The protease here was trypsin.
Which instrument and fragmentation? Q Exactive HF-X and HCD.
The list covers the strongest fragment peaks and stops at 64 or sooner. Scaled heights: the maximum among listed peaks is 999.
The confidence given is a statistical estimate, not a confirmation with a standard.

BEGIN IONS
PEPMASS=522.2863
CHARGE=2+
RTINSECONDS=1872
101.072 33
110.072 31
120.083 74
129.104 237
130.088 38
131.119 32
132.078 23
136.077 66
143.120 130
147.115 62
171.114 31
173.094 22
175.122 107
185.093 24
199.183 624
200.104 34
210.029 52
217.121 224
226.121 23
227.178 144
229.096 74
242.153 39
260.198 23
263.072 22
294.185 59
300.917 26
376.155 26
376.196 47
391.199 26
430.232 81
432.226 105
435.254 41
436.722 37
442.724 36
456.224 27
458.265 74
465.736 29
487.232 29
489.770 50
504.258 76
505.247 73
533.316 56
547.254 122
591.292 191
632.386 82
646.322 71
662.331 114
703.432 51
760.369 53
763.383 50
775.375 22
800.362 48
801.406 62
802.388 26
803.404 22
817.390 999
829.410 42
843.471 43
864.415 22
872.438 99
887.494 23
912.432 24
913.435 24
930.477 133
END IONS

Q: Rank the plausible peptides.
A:
1) IIGNVDQER (confidence 99%)

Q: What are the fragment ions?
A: 817.390 -> y7 | 199.183 -> a2 | 227.178 -> b2 | 930.477 -> y8 | 143.120 -> internal IG-28 | 547.254 -> y4 | 175.122 -> y1 | 432.226 -> y3 | 646.322 -> y5 | 760.369 -> y6 | 800.362 -> y7-17 | 101.072 -> imm Q | 171.114 -> internal IG